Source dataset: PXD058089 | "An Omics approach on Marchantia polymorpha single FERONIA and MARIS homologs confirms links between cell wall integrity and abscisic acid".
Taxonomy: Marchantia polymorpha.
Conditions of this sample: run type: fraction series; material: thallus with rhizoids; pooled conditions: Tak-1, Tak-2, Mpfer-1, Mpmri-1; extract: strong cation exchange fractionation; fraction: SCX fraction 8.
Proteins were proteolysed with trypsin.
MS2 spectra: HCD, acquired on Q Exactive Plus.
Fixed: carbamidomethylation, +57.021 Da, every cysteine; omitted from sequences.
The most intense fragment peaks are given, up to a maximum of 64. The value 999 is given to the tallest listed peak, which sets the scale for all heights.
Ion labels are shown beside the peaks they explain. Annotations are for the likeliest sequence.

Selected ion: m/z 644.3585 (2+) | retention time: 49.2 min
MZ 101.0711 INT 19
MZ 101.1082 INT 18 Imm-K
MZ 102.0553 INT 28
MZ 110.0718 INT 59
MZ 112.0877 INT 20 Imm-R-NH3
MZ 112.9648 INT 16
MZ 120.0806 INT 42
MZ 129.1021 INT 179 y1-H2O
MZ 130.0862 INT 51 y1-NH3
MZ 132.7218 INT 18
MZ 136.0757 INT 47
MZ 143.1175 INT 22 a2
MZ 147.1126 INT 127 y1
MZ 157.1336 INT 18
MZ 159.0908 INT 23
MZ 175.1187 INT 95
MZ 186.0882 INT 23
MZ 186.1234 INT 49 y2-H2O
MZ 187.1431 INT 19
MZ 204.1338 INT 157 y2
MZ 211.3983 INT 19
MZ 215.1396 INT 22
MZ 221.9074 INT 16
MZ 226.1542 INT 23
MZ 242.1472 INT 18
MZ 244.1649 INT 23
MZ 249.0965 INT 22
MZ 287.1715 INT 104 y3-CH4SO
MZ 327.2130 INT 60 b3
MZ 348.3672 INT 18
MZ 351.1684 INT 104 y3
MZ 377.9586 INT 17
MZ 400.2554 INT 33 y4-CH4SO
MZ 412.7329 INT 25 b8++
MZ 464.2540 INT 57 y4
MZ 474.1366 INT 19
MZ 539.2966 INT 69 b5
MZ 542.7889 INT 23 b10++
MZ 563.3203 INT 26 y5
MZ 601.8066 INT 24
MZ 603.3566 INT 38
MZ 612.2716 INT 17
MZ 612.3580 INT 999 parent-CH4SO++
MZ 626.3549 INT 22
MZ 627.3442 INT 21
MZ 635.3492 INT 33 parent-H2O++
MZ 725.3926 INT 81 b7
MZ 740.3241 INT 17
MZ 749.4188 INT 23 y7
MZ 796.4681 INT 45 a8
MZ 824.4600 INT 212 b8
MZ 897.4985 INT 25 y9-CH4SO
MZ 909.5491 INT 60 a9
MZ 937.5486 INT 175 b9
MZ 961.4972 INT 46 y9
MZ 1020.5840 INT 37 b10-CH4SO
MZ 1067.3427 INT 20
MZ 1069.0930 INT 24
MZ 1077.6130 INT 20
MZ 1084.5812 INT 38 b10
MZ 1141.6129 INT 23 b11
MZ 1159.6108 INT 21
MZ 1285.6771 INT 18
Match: GLRPDSVVLM(ox)GK, 0.99
Modifications: oxidation on M10
Formula: C55H98N16O17S
Theoretical neutral mass: 1286.7017 Da
Matched intensity: 78%
Bonds covered: 7 of 11
Observed mass: 1286.702 Da
Residues whose order the peaks leave open: G1-R3, P4-D5, S6-V7